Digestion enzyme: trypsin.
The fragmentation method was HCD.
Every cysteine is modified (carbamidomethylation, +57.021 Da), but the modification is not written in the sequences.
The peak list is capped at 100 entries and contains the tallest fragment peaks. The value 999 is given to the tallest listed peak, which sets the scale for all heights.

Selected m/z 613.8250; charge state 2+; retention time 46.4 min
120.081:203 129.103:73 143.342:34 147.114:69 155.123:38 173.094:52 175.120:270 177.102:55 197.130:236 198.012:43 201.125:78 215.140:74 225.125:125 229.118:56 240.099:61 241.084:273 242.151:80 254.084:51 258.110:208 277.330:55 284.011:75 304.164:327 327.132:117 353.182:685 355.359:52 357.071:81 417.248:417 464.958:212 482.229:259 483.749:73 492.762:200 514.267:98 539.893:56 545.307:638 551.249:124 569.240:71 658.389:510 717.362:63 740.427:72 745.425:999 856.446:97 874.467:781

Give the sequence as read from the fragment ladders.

The precursor's neutral mass is 1225.635 Da, given m/z 613.8250 and charge 2+.

y series | from C-terminus | start H2O + H+ (19.018):
y1 175.120: +156.102 = R
y2 304.164: +129.044 = E
y3 417.248: +113.084 = L/I
y4 545.307: +128.059 = Q
y5 658.389: +113.082 = L/I
y6 745.425: +87.036 = S
y7 874.467: +129.042 = E
From the final y ion to the whole peptide (MH+): 352.18 = residues left unassigned

The b ions, taken from the N-terminus, build up from a proton (1.007):
b? 225.125: +224.118 = residues left unassigned
b? 353.182: +128.057 = Q
b? 482.229: +129.047 = E

That gives [224.118 Da]QESLQLER; these steps do not settle the rest. L stands for leucine or isoleucine, which have the same mass.

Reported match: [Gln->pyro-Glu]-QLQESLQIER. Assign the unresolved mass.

- [Gln->pyro-Glu]-QL: calculated 224.116, observed 224.118
Calculated mass 1225.630 Da; observed 1225.635 Da.

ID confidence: 99%
Peak labels: 175.120 is y1, 304.164 is y2, 417.248 is y3, 545.307 is y4, 658.389 is y5, 745.425 is y6, 874.467 is y7, 225.125 is b2, 353.182 is b3, 482.229 is b4, 492.762 is y8-18^2, 551.249 is b5-18, 197.130 is a2, 201.125 is internal SL, 240.099 is internal QE-18, 242.151 is internal LQ, 258.110 is internal QE